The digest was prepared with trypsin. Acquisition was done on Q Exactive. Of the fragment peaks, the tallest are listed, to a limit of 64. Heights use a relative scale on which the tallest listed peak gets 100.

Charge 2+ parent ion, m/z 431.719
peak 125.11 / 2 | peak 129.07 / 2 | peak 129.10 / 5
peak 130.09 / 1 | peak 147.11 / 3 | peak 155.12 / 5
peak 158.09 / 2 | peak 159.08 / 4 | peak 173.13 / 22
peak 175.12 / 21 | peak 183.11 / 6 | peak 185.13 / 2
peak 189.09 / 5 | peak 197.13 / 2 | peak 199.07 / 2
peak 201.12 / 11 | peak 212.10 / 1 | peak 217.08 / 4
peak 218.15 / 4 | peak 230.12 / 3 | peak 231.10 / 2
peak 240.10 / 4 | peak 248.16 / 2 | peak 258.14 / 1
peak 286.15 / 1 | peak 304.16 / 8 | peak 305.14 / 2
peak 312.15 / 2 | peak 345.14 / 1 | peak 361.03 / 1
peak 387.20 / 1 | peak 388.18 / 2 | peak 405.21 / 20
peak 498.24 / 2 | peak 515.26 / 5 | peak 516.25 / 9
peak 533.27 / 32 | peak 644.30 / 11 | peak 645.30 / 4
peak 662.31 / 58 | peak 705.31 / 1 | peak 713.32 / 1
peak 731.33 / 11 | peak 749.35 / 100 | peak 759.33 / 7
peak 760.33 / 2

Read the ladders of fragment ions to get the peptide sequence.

The precursor appears at m/z 431.719 with charge 2+; its neutral mass is 861.423 Da.

With water plus a proton (19.018) as the starting point, the y ladder from the C-terminus reads:
y1 175.12: +156.10 = R
y2 304.16: +129.04 = E
y3 405.21: +101.05 = T
y4 533.27: +128.06 = Q
y5 662.31: +129.04 = E
y6 749.35: +87.04 = S
From the end of the y ladder to the whole peptide (MH+): 113.08 = L/I

The matched sequence, LSEQTER, has a theoretical mass of 861.419 Da. The steps do not tell L from I, so the letters chosen there are not shown by the ladders.

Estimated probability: 99%
Labelled peaks: 175.12 = y(1), 304.16 = y(2), 405.21 = y(3), 533.27 = y(4), 662.31 = y(5), 749.35 = y(6), 201.12 = b(2), 158.09 = y(1)-NH3, 286.15 = y(2)-H2O, 387.20 = y(3)-H2O, 388.18 = y(3)-NH3, 515.26 = y(4)-H2O, 516.25 = y(4)-NH3, 644.30 = y(5)-H2O, 731.33 = y(6)-H2O, 183.11 = b(2)-H2O, 312.15 = b(3)-H2O, 173.13 = a(2), 189.09 = internal-SE-CO, 199.07 = internal-SE-H2O, 212.10 = internal-QT-H2O, 217.08 = internal-SE, 230.12 = internal-QT, 231.10 = internal-TE, 345.14 = internal-SEQ